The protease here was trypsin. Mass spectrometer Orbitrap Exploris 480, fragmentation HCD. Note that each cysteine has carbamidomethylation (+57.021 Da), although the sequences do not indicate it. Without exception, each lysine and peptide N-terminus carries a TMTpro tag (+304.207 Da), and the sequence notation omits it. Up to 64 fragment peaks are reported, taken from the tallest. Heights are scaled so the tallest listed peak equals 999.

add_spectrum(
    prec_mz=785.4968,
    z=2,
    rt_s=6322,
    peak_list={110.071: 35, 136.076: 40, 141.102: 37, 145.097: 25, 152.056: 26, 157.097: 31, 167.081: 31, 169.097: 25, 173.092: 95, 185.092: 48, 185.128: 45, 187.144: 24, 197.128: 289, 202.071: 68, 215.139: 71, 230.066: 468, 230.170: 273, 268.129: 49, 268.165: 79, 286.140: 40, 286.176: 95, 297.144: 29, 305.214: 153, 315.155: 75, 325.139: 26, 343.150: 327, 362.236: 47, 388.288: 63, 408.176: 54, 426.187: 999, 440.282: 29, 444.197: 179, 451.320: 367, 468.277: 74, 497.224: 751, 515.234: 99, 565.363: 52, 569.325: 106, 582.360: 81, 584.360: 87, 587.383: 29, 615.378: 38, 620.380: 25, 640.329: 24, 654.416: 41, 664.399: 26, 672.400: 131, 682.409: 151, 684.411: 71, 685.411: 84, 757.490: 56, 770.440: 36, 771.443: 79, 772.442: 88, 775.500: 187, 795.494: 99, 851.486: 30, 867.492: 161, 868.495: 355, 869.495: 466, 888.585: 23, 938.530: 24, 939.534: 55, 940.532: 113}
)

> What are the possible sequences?
YTIIPLNK (almost certain)

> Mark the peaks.
451.32 y1 | 775.50 y4 | 305.21 intact tag | 682.41 b3 | 569.33 b2 | 795.49 b4 | 468.28 b1 | 757.49 y4-H2O | 565.36 y2 | 654.42 a3 | 136.08 Y immonium | 440.28 a1 | 664.40 b3-H2O | 888.59 y5

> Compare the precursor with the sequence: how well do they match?
Error +0.2 ppm vs. calculated m/z 785.4966.

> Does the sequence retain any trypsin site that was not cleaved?
Zero.

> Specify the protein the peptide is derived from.
Structural maintenance of chromosomes protein 2 (SMC2, O95347), residues 573 to 580.